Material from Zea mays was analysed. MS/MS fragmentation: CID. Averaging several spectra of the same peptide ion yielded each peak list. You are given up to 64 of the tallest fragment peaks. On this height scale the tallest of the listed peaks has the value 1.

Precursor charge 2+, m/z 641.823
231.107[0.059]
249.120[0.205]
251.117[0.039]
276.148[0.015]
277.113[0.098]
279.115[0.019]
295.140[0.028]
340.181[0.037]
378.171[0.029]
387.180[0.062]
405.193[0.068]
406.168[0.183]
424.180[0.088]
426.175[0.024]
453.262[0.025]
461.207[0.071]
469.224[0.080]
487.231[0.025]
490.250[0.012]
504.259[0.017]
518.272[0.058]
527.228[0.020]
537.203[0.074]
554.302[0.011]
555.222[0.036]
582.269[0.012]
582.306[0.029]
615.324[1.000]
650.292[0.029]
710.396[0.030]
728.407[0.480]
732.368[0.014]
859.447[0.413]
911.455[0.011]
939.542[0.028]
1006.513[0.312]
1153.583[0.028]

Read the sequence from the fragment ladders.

Neutral mass 1281.631 Da (precursor m/z 641.823, 2+).

Beginning at water plus a proton (19.018), read the y ions from the C-terminus:
y2 276.148: +257.130 = a gap that fits A + W, or E + K, or R + T (order open)
y3 405.193: +129.045 = E
y4 518.272: +113.079 = L/I
y5 615.324: +97.052 = P
y6 728.407: +113.083 = L/I
y7 859.447: +131.040 = M
y8 1006.513: +147.066 = F
y9 1153.583: +147.070 = F
The gap from the last y ion to the whole peptide (MH+) is 129.06, which corresponds to E

Here is the b series, read from the N-terminus and starting from a proton (1.007):
b2 277.113: +276.106 = a gap that fits E + F (order open)
b3 424.180: +147.067 = F
b4 555.222: +131.042 = M

These singly charged ions give only part of the sequence: EFFMLPLE<257.130>. Any L could be I.

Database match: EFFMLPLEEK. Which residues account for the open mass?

Gap 257.130 -> EK (257.138)
Its calculated mass is 1281.632 Da, and the precursor gives 1281.631.

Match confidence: confident
Peak assignments: a2+ at 249.120 | internal FM-CO at 251.117 | y2+ at 276.148 | b2+ at 277.113 | internal FM at 279.115 | internal FF at 295.140 | internal PLE at 340.181 | y3-H2O+ at 387.180 | y3+ at 405.193 | b3-H2O+ at 406.168 | b3+ at 424.180 | internal FFM at 426.175 | internal LPLE at 453.262 | internal PLEE at 469.224 | y4+ at 518.272 | a4+ at 527.228 | b4-H2O+ at 537.203 | b4+ at 555.222 | y5+ at 615.324 | b5-H2O+ at 650.292 | y6-H2O+ at 710.396 | y6+ at 728.407 | y7+ at 859.447 | y8+ at 1006.513 | y9+ at 1153.583